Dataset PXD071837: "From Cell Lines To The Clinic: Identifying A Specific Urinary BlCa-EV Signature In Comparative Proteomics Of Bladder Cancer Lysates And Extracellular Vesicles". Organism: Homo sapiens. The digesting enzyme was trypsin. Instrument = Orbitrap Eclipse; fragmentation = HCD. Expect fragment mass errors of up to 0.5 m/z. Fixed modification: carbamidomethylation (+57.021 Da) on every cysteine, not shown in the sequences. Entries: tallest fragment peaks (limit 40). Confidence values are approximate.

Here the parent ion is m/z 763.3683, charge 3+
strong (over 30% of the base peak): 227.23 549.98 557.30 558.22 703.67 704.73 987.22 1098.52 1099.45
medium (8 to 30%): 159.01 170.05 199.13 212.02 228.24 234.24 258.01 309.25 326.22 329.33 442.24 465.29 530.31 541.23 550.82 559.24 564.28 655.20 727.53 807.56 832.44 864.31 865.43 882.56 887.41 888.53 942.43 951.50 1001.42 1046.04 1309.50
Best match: LLVPCALDPPNPNCYVCASK
Confidence: 0.99
Monoisotopic mass: 2287.0799 Da | Precursor mass error: +1.4 ppm | Explained intensity: 41% | Source protein: SUMO-activating enzyme subunit 2 (UBA2, Q9UBT2) | Species: Homo sapiens | Neutral mass: 2287.083 Da
Identified fragments:
227.23: b_2
549.98: y_9++
1098.52: y_9
703.67: y_12++
1099.45: y_9 M+1
199.13: a_2
882.56: b_8
465.29: y_4
326.22: b_3
1001.42: y_8
564.28: y_5
887.41: y_7
1309.50: y_11
655.20: y_11++
234.24: y_2
727.53: y_6